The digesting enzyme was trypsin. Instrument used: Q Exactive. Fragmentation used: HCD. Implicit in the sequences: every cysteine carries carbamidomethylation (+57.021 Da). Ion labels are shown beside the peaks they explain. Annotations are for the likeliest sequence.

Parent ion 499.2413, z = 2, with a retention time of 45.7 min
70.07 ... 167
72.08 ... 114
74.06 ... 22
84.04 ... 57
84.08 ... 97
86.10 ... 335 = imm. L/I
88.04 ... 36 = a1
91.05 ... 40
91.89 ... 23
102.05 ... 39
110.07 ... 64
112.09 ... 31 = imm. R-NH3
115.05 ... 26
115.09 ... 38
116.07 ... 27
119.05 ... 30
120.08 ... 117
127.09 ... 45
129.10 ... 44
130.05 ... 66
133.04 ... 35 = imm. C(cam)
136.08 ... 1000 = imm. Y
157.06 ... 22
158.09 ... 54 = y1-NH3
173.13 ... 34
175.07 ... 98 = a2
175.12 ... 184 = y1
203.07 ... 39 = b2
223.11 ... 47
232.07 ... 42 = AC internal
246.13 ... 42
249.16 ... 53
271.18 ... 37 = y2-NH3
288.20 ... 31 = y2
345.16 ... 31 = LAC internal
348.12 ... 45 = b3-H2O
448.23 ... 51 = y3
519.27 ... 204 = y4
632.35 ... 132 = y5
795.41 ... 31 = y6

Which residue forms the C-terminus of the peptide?
R (arginine).

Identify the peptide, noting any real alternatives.
* DSYLACLR: very strong

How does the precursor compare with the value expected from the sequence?
The mass error is -1.8 ppm, as the calculated m/z is 499.2422.

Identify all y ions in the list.
y1, y2, y3, y4, y5 and y6.